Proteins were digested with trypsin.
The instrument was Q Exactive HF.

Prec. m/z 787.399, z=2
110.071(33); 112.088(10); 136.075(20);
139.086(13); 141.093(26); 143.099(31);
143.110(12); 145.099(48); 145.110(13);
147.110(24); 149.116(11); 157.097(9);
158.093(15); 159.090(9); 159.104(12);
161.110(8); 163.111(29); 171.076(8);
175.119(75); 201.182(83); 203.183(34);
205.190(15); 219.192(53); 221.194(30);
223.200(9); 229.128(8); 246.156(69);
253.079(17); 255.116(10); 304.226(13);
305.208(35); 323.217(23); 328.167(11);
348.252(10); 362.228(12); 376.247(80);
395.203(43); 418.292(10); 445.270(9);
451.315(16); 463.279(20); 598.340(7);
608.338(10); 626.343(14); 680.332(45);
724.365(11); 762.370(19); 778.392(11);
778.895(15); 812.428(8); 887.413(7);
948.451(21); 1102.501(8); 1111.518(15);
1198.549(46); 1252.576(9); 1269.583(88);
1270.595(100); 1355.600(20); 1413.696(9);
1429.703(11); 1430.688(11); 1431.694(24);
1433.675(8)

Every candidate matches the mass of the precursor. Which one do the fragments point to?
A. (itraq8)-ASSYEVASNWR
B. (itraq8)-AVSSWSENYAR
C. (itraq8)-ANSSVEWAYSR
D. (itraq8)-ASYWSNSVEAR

Pick D, (itraq8)-ASYWSNSVEAR. Matched b and y ions by option: 5 for A, 4 for B, 3 for C and 10 for D.

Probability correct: 99%
Identified fragments: 175.119 (y1) | 246.156 (y2) | 762.370 (y7) | 948.451 (y8) | 1111.518 (y9) | 1198.549 (y10) | 376.247 (b1) | 463.279 (b2) | 626.343 (b3) | 812.428 (b4) | 158.093 (y1-17) | 229.128 (y2-17) | 445.270 (b2-18) | 608.338 (b3-18) | 348.252 (a1) | 598.340 (a3) | 778.392 (parent-18^2) | 778.895 (parent-17^2) | 112.088 (R-17 immonium) | 136.075 (Y immonium) | 159.090 (W immonium)